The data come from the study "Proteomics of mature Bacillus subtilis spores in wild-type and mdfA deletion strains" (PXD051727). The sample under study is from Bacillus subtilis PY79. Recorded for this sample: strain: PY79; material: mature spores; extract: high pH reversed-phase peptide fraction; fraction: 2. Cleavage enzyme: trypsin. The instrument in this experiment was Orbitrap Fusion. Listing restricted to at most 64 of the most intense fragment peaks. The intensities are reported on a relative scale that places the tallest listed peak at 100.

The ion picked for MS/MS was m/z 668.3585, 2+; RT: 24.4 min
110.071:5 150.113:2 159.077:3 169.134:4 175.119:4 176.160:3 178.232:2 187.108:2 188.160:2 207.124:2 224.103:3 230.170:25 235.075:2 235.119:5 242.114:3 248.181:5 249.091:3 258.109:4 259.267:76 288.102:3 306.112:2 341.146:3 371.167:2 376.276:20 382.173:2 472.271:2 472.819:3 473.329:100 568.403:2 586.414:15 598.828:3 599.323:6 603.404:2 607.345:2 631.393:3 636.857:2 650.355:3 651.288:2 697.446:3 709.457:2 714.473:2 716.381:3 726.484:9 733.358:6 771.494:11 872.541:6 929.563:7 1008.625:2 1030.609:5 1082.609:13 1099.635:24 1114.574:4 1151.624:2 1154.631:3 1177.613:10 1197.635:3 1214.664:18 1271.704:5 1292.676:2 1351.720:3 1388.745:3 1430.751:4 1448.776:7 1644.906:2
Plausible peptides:
1. ASM[+15.9949]TGTGQLPK[+229.1629] 99%
Error: -3.2 ppm | Explained intensity: 42% | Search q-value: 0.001 | Protein: Serine--tRNA ligase (serS, P37464) | Residues: 203-213 | Neutral mass: 1334.702 Da
Labelled peaks: 159.077 (b2), 230.170 (intact tag), 242.114 (b3-CH4SO), 288.102 (b3-H2O), 306.112 (b3), 376.276 (y1), 473.329 (y2), 568.403 (y3-H2O), 586.414 (y3), 697.446 (y4-NH3), 714.473 (y4), 771.494 (y5), 872.541 (y6), 929.563 (y7), 1030.609 (y8)